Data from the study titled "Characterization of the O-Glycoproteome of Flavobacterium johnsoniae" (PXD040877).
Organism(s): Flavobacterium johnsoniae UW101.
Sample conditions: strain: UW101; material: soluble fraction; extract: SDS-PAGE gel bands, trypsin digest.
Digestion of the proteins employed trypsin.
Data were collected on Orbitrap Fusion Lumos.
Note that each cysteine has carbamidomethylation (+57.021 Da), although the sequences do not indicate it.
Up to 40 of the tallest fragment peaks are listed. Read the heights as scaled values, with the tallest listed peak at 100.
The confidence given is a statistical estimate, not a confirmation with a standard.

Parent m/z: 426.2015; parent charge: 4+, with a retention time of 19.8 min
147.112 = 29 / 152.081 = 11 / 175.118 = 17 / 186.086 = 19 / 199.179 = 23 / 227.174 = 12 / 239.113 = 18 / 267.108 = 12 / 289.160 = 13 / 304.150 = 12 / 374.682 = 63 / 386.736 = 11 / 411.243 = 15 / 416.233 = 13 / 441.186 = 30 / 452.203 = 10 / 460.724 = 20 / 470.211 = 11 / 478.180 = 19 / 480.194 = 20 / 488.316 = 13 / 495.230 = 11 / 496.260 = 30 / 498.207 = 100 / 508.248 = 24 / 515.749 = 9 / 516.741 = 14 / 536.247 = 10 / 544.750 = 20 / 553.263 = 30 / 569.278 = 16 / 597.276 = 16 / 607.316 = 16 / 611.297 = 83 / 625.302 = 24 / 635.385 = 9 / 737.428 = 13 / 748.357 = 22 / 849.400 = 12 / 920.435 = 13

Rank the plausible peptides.
* [Acetyl]-HGFGGVGQATHGQHNR: 0.85
* something else: 0.15

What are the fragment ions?
y1 +R at 175.118 | y2 +N at 289.160 | y5 +GQH at 611.297 | y6 +H at 748.357 | y6^2 at 374.682 | y7 +T at 849.400 | y8 +A at 920.435 | y8^2 at 460.724 | y10^2 +GQ at 553.263 | y15^3 at 508.248 | b4 at 441.186 | b5 +G at 498.207 | b6 +V at 597.276 | y9-H2O^2 at 515.749 | y10-NH3^2 at 544.750 | b5-H2O at 480.194 | a1 at 152.081 | a5 at 470.211 | a6 at 569.278 | int GQ at 186.086 | int TH at 239.113